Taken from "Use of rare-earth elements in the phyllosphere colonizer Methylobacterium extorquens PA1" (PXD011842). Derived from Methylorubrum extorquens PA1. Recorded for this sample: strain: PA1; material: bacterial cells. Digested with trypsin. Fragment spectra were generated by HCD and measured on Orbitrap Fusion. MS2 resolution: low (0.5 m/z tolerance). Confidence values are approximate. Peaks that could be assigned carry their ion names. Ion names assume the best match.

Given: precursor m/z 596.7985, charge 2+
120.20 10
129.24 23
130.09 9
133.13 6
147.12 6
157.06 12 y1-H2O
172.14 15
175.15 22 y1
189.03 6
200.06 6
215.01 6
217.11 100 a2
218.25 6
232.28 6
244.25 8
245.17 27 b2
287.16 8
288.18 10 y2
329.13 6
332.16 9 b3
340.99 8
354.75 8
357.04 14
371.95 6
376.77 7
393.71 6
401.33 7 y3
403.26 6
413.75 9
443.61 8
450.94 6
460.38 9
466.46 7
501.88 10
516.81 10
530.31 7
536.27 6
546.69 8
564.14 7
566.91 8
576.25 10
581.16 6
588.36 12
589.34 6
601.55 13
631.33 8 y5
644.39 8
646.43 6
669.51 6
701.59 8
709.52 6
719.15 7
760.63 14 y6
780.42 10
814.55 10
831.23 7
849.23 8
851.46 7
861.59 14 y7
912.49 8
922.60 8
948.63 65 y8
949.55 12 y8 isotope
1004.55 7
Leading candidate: MLSTEDDILR, probability 0.99
Mods: none
Formula: C49H85N13O19S
Theoretical neutral mass: 1191.5805 Da
Explained intensity: 41%
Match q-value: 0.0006
Protein: XdhC family protein (KEC54_06030, A0A1P8QJM6)
Protein positions: 1-10
Organism: Methylorubrum extorquens
Stretches of unproven order: M1-L2